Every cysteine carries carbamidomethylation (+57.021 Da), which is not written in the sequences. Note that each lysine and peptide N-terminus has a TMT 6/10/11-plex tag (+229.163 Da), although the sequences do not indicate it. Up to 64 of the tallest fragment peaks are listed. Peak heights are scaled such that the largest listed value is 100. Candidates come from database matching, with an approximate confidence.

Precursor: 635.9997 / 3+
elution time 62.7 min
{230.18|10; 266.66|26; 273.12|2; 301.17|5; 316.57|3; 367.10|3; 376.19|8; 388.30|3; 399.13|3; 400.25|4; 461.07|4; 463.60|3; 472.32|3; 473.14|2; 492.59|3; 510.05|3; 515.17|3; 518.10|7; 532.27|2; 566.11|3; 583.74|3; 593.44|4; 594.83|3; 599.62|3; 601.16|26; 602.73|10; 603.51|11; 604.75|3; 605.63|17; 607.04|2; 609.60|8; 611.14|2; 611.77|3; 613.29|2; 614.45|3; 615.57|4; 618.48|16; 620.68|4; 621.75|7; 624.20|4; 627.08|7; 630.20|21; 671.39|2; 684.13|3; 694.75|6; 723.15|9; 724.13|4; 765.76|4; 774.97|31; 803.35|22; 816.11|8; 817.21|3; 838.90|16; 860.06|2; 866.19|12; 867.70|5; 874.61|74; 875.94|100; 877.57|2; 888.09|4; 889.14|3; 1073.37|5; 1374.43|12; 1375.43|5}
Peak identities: 376.19: y1; 532.27: y2; 266.66: y2++; 566.11: y7++; 694.75: y9++; 723.15: y10++; 803.35: y11++; 301.17: b1; 461.07: b2; 518.10: b3; 774.97: b5; 1073.37: b8; 1374.43: b10; 765.76: b11++; 273.12: a1; 1375.43: b10 isotope
Proposed peptide: ACGPCIGQWDRK 99%
PTMs: only the fixed ones
Molecular formula: C76[13C]8H134N22[15N]2O22S2
Intensity explained: 26%
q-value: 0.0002
Protein: Aconitate hydratase, mitochondrial (Aco2, Q99KI0)
Residues whose order the peaks leave open: P4-C5, I6-Q8, W9-D10

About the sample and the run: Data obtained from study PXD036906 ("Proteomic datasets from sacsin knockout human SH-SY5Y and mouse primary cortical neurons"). Sample species: Mus musculus. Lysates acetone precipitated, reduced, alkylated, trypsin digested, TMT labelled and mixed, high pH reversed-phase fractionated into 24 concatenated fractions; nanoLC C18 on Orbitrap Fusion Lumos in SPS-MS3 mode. Protein digestion was performed with trypsin. Precursors were fragmented using CID. MS2 resolution: low (0.5 m/z tolerance).